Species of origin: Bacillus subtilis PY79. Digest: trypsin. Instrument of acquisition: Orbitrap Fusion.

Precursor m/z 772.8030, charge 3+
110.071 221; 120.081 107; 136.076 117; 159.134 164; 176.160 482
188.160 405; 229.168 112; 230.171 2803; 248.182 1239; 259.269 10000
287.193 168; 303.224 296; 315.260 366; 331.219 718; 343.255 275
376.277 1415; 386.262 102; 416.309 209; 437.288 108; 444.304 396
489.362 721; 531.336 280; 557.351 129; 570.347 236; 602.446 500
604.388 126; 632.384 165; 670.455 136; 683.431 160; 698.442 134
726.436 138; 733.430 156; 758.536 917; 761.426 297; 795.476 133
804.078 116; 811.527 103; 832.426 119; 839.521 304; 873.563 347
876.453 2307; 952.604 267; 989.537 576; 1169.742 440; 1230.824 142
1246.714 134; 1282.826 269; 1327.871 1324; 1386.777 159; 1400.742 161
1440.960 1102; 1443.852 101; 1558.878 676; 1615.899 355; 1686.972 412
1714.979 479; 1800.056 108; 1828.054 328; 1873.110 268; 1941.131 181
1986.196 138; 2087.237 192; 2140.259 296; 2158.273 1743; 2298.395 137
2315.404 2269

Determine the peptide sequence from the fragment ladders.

Since the precursor at m/z 772.8030 has charge 3+, its neutral mass is 2315.387 Da.

The y-ion series, read from the C-terminus, with a start of 19.018 (water plus a proton):
y1 376.277: +357.259 = K(+229.16)
y2 489.362: +113.085 = L/I
y3 602.446: +113.084 = L/I
y ion 758.536: +156.090 = possibly R, or G + V
y ion 873.563: +115.027 = D
y ion 1230.824: +357.261 = K(+229.16)
y ion 1327.871: +97.047 = P
y ion 1440.960: +113.089 = L/I
y ion 1873.110: +432.150 = an unread stretch
y ion 1986.196: +113.086 = L/I
From the last y ion to the whole peptide (MH+): 330.20 = T with the terminal +229.16

b ladder (N-terminus first), start = proton (1.007):
b1 331.219: +330.212 = T with the terminal +229.16
b2 444.304: +113.085 = L/I
b3 531.336: +87.032 = S
b4 632.384: +101.048 = T
b5 761.426: +129.042 = E
b6 876.453: +115.027 = D
b7 989.537: +113.084 = L/I
b9 1443.852: +454.315 = possibly K(+229.16) + P
b10 1558.878: +115.026 = D
b11 1615.899: +57.021 = G
b12 1714.979: +99.080 = V
b13 1828.054: +113.075 = L/I
b14 1941.131: +113.077 = L/I
From the last b ion to the whole peptide (MH+, less water): 357.25 = K(+229.16)

Peptide match [TMT6plex]-TISTEDLPK[TMT6plex]DGVLIK[TMT6plex]; calc. mass 2315.392 Da. Caveat: nothing in these steps tells L from I.

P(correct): 99%
Interpreted peaks:
m/z 230.171: tag ion
m/z 303.224: a1
m/z 331.219: b1
m/z 376.277: y1
m/z 416.309: a2
m/z 437.288: y6^2
m/z 444.304: b2
m/z 489.362: y2
m/z 531.336: b3
m/z 570.347: PK[TMT6plex]D internal
m/z 602.446: y3
m/z 604.388: a4
m/z 632.384: b4
m/z 683.431: DLPK[TMT6plex] internal
m/z 726.436: PK[TMT6plex]DGV internal
m/z 733.430: a5
m/z 758.536: y5
m/z 761.426: b5
m/z 839.521: PK[TMT6plex]DGVL internal
m/z 873.563: y6
m/z 876.453: b6
m/z 989.537: b7
m/z 1230.824: y7
m/z 1327.871: y8
m/z 1440.960: y9
m/z 1443.852: b9
m/z 1558.878: b10
m/z 1615.899: b11
m/z 1686.972: a12
m/z 1714.979: b12
m/z 1800.056: a13
m/z 1828.054: b13
m/z 1873.110: y13
m/z 1941.131: b14
m/z 1986.196: y14